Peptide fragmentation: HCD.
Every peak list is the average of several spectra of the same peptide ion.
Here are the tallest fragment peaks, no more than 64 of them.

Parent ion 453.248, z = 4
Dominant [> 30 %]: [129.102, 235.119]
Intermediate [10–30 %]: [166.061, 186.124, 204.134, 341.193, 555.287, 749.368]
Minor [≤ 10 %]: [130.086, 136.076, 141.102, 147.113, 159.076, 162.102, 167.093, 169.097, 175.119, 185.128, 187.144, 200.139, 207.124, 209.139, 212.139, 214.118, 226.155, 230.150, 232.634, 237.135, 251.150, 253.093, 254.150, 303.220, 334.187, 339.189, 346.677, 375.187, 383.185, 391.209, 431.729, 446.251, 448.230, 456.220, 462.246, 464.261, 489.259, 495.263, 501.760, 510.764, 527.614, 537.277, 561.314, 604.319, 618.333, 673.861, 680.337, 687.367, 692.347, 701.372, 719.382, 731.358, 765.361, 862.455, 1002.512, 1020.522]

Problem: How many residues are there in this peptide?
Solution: Peptide length = 17 residues.

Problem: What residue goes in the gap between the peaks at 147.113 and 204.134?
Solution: The two peaks differ by 57.021; this matches glycine (G), residue mass 57.021.

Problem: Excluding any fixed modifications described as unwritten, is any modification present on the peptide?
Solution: Yes, the peptide bears methylation on N6.

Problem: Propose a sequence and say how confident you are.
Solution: TKPHVN(+14.02)VGTIGHVDHGK
Match probability: 99%

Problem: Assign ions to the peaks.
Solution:
129.102: y(1)-H2O
130.086: y(1)-NH3
147.113: y(1)
186.124: y(2)-H2O
204.134: y(2)
212.139: b(2)-H2O
230.150: b(2)
232.634: b(4)++
334.187: internal-PHV
341.193: y(3)
346.677: y(6)++
375.187: y(7)++
431.729: y(8)++
446.251: b(4)-H2O
456.220: y(4)
462.246: internal-PHVN(+14.02)
464.261: b(4)
495.263: y(14)+++
501.760: y(10)-H2O++
510.764: y(10)++
527.614: y(15)+++
537.277: y(5)-H2O
555.287: y(5)
561.314: internal-PHVN(+14.02)V
618.333: internal-PHVN(+14.02)VG
673.861: y(13)++
692.347: y(6)
731.358: y(7)-H2O
749.368: y(7)
862.455: y(8)
1002.512: y(10)-H2O
1020.522: y(10)

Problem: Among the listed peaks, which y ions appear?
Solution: y1, y2, y3, y4, y5, y6, y7, y8, y10, y13, y14 and y15.

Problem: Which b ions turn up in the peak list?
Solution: b2 and b4.

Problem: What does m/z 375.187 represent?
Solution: m/z 375.187 is y(7)++: the last 7 residues (GHVDHGK), charge 2+.

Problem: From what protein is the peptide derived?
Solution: Elongation factor Tu 2 (tufB, P0CE48), residues 9 to 25; it is shared, with other genes numbering 1.